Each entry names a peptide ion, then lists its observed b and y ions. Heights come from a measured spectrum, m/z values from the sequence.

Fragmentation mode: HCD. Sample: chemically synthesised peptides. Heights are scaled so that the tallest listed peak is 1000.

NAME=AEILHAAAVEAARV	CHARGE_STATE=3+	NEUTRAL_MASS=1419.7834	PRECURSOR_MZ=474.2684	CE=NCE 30
m/z (Th) | RA | annotation
118.086 | 30 | y1
201.087 | 260 | b2
208.634 | 20 | y4^2+
274.187 | 60 | y2
282.661 | 20 | b5^2+
314.171 | 30 | b3
318.179 | 30 | b6^2+
322.690 | 40 | y6^2+
345.224 | 190 | y3
353.698 | 50 | b7^2+
389.216 | 40 | b8^2+
416.262 | 650 | y4
497.775 | 370 | y10^2+
545.304 | 1000 | y5
554.317 | 90 | y11^2+
564.314 | 90 | b5
610.859 | 190 | y12^2+
635.351 | 130 | b6
644.373 | 180 | y6
675.380 | 90 | y13^2+
706.388 | 250 | b7
715.410 | 140 | y7
777.425 | 500 | b8
786.447 | 160 | y8
857.484 | 190 | y9
876.494 | 80 | b9
994.543 | 40 | y10
1005.536 | 10 | b10
//

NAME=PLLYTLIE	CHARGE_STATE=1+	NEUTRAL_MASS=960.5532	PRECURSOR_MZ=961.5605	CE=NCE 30
m/z (Th) | RA | annotation
211.144 | 770 | b2
261.145 | 100 | y2
324.228 | 1000 | b3
487.292 | 350 | b4
588.339 | 440 | b5
701.423 | 390 | b6
814.507 | 80 | b7
//

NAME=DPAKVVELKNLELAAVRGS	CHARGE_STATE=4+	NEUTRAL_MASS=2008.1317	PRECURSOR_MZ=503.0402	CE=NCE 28
m/z (Th) | RA | annotation
106.050 | 100 | y1
213.087 | 30 | b2
245.143 | 70 | y5^2+
280.661 | 110 | y6^2+
284.124 | 40 | b3
319.172 | 80 | y3
337.203 | 60 | y7^2+
370.203 | 20 | b7^2+
412.219 | 40 | b4
418.241 | 430 | y4
446.254 | 110 | b12^3+
458.267 | 20 | y9^2+
467.268 | 20 | y13^3+
483.949 | 40 | b13^3+
489.278 | 1000 | y5
511.287 | 70 | b5
547.814 | 40 | b10^2+
560.315 | 650 | y6
564.329 | 30 | b16^3+
576.012 | 10 | y16^3+
599.691 | 20 | y17^3+
604.356 | 120 | b11^2+
610.356 | 120 | b6
632.042 | 20 | y18^3+
635.878 | 20 | y12^2+
668.877 | 410 | b12^2+
673.399 | 170 | y7
725.419 | 220 | b13^2+
739.398 | 90 | b7
760.938 | 50 | b14^2+
852.483 | 160 | b8
980.578 | 10 | b9
//

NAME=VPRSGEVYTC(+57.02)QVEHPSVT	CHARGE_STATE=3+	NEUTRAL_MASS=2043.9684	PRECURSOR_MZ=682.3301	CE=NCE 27
m/z (Th) | RA | annotation
110.071 | 130 | imm H
120.066 | 430 | y1
197.128 | 30 | b2
219.134 | 100 | y2
313.666 | 50 | b6^2+
353.230 | 20 | b3
363.201 | 80 | b7^2+
403.219 | 470 | y4
444.732 | 130 | b8^2+
495.256 | 240 | b9^2+
528.743 | 170 | y9^2+
540.278 | 190 | y5
575.271 | 90 | b10^2+
579.266 | 110 | y10^2+
626.326 | 550 | b6
660.798 | 30 | y11^2+
669.320 | 290 | y6
688.835 | 110 | b12^2+
725.394 | 1000 | b7
753.356 | 40 | b13^2+
768.389 | 380 | y7
821.886 | 260 | b14^2+
870.412 | 40 | b15^2+
888.457 | 690 | b8
896.447 | 310 | y8
913.928 | 320 | b16^2+
963.462 | 180 | b17^2+
973.457 | 40 | y17^2+
989.505 | 280 | b9
1056.478 | 410 | y9
1149.536 | 90 | b10
1157.526 | 300 | y10
1277.594 | 60 | b11
1320.589 | 40 | y11
1505.705 | 70 | b13
//

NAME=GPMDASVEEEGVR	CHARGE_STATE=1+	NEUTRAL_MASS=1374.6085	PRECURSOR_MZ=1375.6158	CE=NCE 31
m/z (Th) | RA | annotation
175.119 | 190 | y1
331.209 | 370 | y3
401.149 | 40 | b4
460.251 | 200 | y4
472.186 | 40 | b5
559.218 | 30 | b6
589.294 | 250 | y5
658.286 | 30 | b7
718.337 | 30 | y6
787.329 | 30 | b8
817.405 | 20 | y7
904.437 | 40 | y8
916.372 | 20 | b9
975.474 | 1000 | y9
1045.414 | 30 | b10
1090.501 | 70 | y10
1201.504 | 40 | b12
1221.542 | 60 | y11
//

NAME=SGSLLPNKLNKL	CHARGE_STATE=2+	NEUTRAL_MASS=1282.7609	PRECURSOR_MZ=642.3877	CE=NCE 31
m/z (Th) | RA | annotation
132.102 | 31 | y1
145.061 | 31 | b2
232.093 | 231 | b3
260.197 | 92 | y2
345.177 | 415 | b4
374.240 | 62 | y3
413.761 | 77 | y7^2+
458.261 | 185 | b5
470.303 | 62 | y8^2+
487.324 | 31 | y4
526.845 | 15 | y9^2+
570.361 | 46 | y10^2+
598.872 | 31 | y11^2+
615.419 | 31 | y5
729.462 | 31 | y6
826.515 | 1000 | y7
910.536 | 62 | b9
939.599 | 154 | y8
1024.579 | 77 | b10
1052.683 | 15 | y9
//

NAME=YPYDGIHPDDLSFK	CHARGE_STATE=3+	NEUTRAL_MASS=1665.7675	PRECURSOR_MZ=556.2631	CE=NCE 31
m/z (Th) | RA | annotation
147.113 | 294 | y1
261.123 | 235 | b2
294.181 | 137 | y2
381.213 | 78 | y3
411.206 | 471 | y7^2+
423.693 | 39 | b7^2+
424.187 | 39 | b3
479.735 | 235 | y8^2+
494.297 | 177 | y4
564.788 | 275 | y10^2+
587.246 | 78 | b10^2+
609.324 | 98 | y5
622.301 | 432 | y11^2+
703.833 | 1000 | y12^2+
709.319 | 78 | b6
724.351 | 98 | y6
752.359 | 942 | y13^2+
821.404 | 726 | y7
846.378 | 59 | b7
958.463 | 177 | y8
1128.568 | 20 | y10
1243.595 | 39 | y11
//

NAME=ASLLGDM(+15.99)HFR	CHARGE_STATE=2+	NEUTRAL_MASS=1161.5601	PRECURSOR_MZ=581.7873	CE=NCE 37
m/z (Th) | RA | annotation
159.076 | 311 | b2
175.119 | 400 | y1
272.160 | 267 | b3
322.187 | 333 | y2
361.158 | 67 | y5^2+
389.669 | 333 | y6^2+
446.211 | 378 | y7^2+
459.246 | 289 | y3
502.753 | 44 | y8^2+
546.269 | 22 | y9^2+
606.282 | 311 | y4
721.309 | 111 | y5
778.330 | 1000 | y6
891.414 | 378 | y7
1004.498 | 44 | y8
//

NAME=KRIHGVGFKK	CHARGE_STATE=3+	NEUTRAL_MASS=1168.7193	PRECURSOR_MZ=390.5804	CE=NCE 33
m/z (Th) | RA | annotation
147.113 | 850 | y1
268.177 | 1000 | b4^2+
275.208 | 350 | y2
285.203 | 300 | b2
296.688 | 450 | b5^2+
346.222 | 150 | b6^2+
374.732 | 450 | b7^2+
448.267 | 200 | b8^2+
479.298 | 600 | y4
512.314 | 100 | b9^2+
521.319 | 450 | y9^2+
535.346 | 300 | b4
578.366 | 150 | y5
592.368 | 400 | b5
635.388 | 350 | y6
691.436 | 150 | b6
748.458 | 450 | b7
895.526 | 300 | b8
//

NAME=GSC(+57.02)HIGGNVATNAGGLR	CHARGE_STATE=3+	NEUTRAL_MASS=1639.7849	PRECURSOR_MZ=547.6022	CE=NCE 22
m/z (Th) | RA | annotation
294.167 | 61 | y6^2+
344.690 | 212 | y7^2+
345.224 | 30 | y3
380.209 | 121 | y8^2+
392.164 | 91 | b8^2+
402.246 | 485 | y4
441.698 | 485 | b9^2+
473.283 | 273 | y5
477.217 | 394 | b10^2+
527.740 | 242 | b11^2+
555.234 | 30 | b5
584.762 | 91 | b12^2+
587.326 | 485 | y6
620.280 | 273 | b13^2+
688.374 | 1000 | y7
759.411 | 515 | y8
783.320 | 333 | b8
882.389 | 273 | b9
953.426 | 151 | b10
//

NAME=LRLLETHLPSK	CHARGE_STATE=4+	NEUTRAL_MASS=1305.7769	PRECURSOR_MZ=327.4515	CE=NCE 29
m/z (Th) | RA | annotation
135.600 | 10 | b2^2+
147.113 | 312 | y1
166.102 | 52 | y3^2+
192.142 | 21 | b3^2+
222.644 | 10 | y4^2+
228.134 | 21 | y6^3+
234.145 | 385 | y2
270.192 | 1000 | b2
291.174 | 240 | y5^2+
331.198 | 990 | y3
341.698 | 229 | y6^2+
383.277 | 750 | b3
398.572 | 146 | y10^3+
406.219 | 125 | y7^2+
432.259 | 94 | b7^2+
444.282 | 354 | y4
462.761 | 42 | y8^2+
496.361 | 135 | b4
581.341 | 94 | y5
625.403 | 73 | b5
682.388 | 94 | y6
726.451 | 146 | b6
811.431 | 31 | y7
863.510 | 31 | b7
//

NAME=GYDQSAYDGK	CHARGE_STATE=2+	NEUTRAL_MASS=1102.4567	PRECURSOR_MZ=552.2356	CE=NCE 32
m/z (Th) | RA | annotation
147.113 | 50 | y1
204.134 | 550 | y2
221.092 | 470 | b2
319.161 | 470 | y3
336.119 | 270 | b3
482.225 | 430 | y4
523.725 | 10 | y9^2+
551.210 | 20 | b5
553.262 | 400 | y5
640.294 | 950 | y6
768.352 | 230 | y7
883.379 | 1000 | y8
//

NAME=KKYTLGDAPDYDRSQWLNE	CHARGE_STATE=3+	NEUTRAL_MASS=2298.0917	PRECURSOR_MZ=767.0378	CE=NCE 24
m/z (Th) | RA | annotation
129.102 | 36 | b2^2+
148.060 | 214 | y1
257.197 | 24 | b2
262.103 | 667 | y2
375.187 | 107 | y3
403.724 | 24 | b7^2+
420.261 | 24 | b3
439.243 | 60 | b8^2+
487.769 | 12 | b9^2+
545.282 | 48 | b10^2+
561.267 | 60 | y4
626.814 | 36 | b11^2+
634.392 | 48 | b5
684.328 | 24 | b12^2+
689.325 | 12 | y5
691.414 | 24 | b6
711.818 | 83 | y11^2+
762.378 | 83 | b13^2+
805.894 | 48 | b14^2+
806.441 | 95 | b7
869.923 | 524 | b15^2+
877.478 | 179 | b8
962.963 | 714 | b16^2+
1019.505 | 1000 | b17^2+
1047.485 | 24 | y8
1076.526 | 202 | b18^2+
1089.557 | 24 | b10
1210.549 | 12 | y9
//

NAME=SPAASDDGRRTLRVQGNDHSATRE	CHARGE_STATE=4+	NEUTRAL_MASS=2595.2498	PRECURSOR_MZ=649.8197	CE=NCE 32
m/z (Th) | RA | annotation
148.060 | 417 | y1
185.092 | 250 | b2
256.129 | 167 | b3
327.166 | 83 | b4
563.278 | 167 | y5
632.981 | 1000 | b18^3+
651.676 | 417 | y17^3+
678.667 | 250 | b19^3+
690.018 | 250 | y18^3+
700.337 | 667 | y6
757.371 | 167 | y20^3+
781.050 | 167 | y21^3+
804.729 | 250 | y22^3+
//